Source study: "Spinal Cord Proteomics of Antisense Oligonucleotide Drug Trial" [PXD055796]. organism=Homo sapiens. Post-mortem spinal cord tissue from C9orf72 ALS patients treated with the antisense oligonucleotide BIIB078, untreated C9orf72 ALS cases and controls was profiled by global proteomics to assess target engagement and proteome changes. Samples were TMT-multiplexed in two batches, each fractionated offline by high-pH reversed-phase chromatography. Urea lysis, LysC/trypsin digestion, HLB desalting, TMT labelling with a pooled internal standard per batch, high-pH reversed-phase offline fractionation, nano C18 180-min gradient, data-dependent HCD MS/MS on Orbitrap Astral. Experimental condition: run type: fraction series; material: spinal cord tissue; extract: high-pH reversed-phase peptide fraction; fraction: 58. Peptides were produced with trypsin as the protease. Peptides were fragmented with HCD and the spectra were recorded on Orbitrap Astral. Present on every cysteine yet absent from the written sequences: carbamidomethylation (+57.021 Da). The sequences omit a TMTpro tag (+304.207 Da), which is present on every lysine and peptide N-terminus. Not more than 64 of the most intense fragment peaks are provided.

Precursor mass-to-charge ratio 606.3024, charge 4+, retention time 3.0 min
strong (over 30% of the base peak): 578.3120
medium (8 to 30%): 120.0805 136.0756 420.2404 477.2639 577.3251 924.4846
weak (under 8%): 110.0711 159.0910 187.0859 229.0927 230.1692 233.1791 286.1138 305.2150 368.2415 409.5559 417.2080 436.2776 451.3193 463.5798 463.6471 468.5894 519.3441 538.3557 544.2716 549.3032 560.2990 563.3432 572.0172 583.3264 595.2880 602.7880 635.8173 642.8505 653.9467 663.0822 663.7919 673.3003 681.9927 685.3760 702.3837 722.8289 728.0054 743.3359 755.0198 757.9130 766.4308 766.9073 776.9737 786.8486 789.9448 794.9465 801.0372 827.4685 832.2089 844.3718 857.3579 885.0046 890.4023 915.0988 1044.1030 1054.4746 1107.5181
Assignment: DCYFETHSVEDAGRK
Assignment confidence: high
Alternatives: nothing close
Elemental formula: C92[13C]14H162N24[15N]4O34S | Theoretical neutral mass: 2421.1880 Da | Precursor error: -3.1 ppm | Share of listed intensity explained: 28% | Bond coverage: 8 of 14 | Taxon: Homo sapiens | Observed mass: 2421.180 Da
Marked peaks: 451.3193 is y1, 368.2415 is y4^2, 583.3264 is y8^2, 702.3837 is y10^2, 468.5894 is y10^3, 766.9073 is y11^2, 420.2404 is b1, 743.3359 is b3, 890.4023 is b4, 786.8486 is b10^2, 844.3718 is b11^2, 642.8505 is y9-H2O^2, 663.7919 is b8-H2O^2, 110.0711 is H immonium, 120.0805 is F immonium, 136.0756 is Y immonium, 305.2150 is intact tag